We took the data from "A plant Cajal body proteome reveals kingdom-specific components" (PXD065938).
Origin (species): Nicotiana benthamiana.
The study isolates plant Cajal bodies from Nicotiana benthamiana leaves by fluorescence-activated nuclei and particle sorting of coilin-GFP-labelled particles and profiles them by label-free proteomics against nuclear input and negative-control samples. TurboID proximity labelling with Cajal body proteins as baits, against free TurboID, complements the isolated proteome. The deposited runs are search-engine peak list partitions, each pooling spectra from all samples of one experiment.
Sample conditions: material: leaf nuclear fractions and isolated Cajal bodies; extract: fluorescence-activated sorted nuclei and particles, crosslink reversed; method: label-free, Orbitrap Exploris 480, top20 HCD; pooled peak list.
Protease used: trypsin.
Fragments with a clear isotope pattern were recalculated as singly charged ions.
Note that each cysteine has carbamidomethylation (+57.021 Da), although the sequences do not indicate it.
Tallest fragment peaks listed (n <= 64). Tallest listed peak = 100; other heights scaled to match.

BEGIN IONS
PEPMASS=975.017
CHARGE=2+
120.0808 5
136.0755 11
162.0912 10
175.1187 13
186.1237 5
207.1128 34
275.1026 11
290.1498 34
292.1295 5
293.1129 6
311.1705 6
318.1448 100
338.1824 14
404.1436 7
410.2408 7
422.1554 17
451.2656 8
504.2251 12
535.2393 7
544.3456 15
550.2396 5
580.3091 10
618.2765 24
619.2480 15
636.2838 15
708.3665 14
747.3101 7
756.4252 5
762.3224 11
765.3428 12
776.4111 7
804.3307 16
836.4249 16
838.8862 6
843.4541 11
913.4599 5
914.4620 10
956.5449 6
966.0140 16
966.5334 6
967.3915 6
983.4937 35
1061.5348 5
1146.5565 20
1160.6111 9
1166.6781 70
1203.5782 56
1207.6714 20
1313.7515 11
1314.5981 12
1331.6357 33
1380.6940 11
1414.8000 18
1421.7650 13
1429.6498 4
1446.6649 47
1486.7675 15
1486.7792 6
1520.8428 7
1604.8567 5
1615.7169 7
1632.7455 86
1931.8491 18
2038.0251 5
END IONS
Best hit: [+42.0106]-YSEITFPILSPDPATKK
Certainty: 0.85
Other candidates: none
Modifications: acetylation on the N-terminus | Elemental formula: C91H141N19O28 | Calculated mass: 1948.0193 Da | Matched intensity: 25% | Cleavages seen: 9 of 16 | Precursor neutral mass: 1948.019 Da | Order taken from the database: Y1-S2, P7-I8, P11-D12, P13-K17
Annotated peaks: [(1166.6781, "y11"), (618.2765, "b5-H2O"), (1414.8000, "y13"), (422.1554, "b3"), (966.0140, "precursor-H2O++"), (544.3456, "y5"), (636.2838, "b5"), (765.3428, "b6-H2O"), (136.0755, "imm Y"), (275.1026, "b2-H2O"), (1313.7515, "y12"), (843.4541, "y8"), (535.2393, "b4"), (404.1436, "b3-H2O"), (956.5449, "y9"), (293.1129, "b2"), (756.4252, "y7"), (120.0808, "imm F")]